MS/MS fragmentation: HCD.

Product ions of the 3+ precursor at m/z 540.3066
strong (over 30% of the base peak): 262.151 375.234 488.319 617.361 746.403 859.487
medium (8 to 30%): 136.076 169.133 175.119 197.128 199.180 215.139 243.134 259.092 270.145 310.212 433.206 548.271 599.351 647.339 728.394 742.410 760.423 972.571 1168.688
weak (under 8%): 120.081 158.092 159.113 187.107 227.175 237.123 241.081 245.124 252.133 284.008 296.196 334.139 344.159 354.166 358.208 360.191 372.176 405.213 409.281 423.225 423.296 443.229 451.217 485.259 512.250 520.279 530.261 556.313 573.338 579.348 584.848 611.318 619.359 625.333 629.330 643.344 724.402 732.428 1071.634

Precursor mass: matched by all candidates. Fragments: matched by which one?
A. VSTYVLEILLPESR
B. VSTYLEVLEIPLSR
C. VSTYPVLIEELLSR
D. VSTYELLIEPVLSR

C = VSTYPVLIEELLSR. How many b and y ions does each candidate match? 7 for A, 8 for B, 16 for C and 8 for D.

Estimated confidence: very strong, 99%
Peak annotations: 136.076 (Imm-Y), 158.092 (y1-NH3), 159.113 (a2), 169.133 (internal-PV-CO), 175.119 (y1), 187.107 (b2), 197.128 (internal-PV), 199.180 (internal-LI-CO), 215.139 (internal-IE-CO), 227.175 (internal-LI), 241.081 (internal-EE-H2O), 243.134 (internal-IE), 245.124 (y2-NH3), 259.092 (internal-EE), 262.151 (y2), 270.145 (b3-H2O), 310.212 (internal-PVL), 354.166 (internal-IEE-H2O), 358.208 (y3-NH3), 360.191 (internal-YPV), 372.176 (internal-IEE), 375.234 (y3), 423.225 (a4), 423.296 (internal-PVLI), 433.206 (b4-H2O), 451.217 (b4), 485.259 (internal-LIEE), 488.319 (y4), 520.279 (a5), 530.261 (b5-H2O), 548.271 (b5), 584.848 (y10++), 599.351 (y5-H2O), 617.361 (y5), 629.330 (b6-H2O), 647.339 (b6), 728.394 (y6-H2O), 732.428 (a7), 742.410 (b7-H2O), 746.403 (y6), 760.423 (b7), 859.487 (y7), 972.571 (y8), 1071.634 (y9), 1168.688 (y10)